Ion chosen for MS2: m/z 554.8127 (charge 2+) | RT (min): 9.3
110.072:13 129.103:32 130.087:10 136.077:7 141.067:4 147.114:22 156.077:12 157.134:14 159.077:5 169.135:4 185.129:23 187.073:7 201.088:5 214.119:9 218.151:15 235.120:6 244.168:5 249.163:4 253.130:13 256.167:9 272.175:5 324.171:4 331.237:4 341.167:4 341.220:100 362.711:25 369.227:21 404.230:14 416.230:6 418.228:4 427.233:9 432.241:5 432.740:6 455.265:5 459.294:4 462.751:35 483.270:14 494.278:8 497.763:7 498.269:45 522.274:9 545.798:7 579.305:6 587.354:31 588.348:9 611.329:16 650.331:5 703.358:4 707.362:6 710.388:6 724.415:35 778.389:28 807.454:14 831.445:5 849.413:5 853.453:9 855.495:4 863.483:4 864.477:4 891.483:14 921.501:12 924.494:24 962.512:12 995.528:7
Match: LAAEHGAQLAK
Est. probability: 0.99
Modifications: none
Elemental formula: C48H81N15O15
Calculated monoisotopic mass: 1107.6037 Da
Precursor mass error: +6.5 ppm
Backbone bonds with an ion: 9 of 10
Neutral mass: 1107.611 Da
Peptide ends: one end was not made by the enzyme
Residues the ladder does not order: G6-A7
Identified fragments:
m/z 110.072: H immonium
m/z 129.103: y1-H2O
m/z 130.087: y1-NH3
m/z 147.114: y1
m/z 157.134: a2
m/z 185.129: b2
m/z 201.088: internal AE
m/z 218.151: y2
m/z 256.167: b3
m/z 331.237: y3
m/z 362.711: y7^2
m/z 418.228: y8-H2O^2
m/z 427.233: y8^2
m/z 459.294: y4
m/z 462.751: y9^2
m/z 494.278: a5
m/z 498.269: y10^2
m/z 522.274: b5
m/z 587.354: y6
m/z 650.331: b7
m/z 724.415: y7
m/z 778.389: b8
m/z 853.453: y8
m/z 924.494: y9
m/z 962.512: b10
m/z 995.528: y10

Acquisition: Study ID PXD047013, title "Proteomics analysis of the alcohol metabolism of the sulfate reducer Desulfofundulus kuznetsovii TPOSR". This one is from Desulfofundulus sp. TPOSR. Recorded for this sample: strain: TPOSR (DSM 110707); genome: GCF_011393055.1; material: cells; treatment: methanol (20 mM) as electron donor; time: mid-exponential phase. The protease here was trypsin. Instrument: Orbitrap Exploris 480; fragmentation: HCD.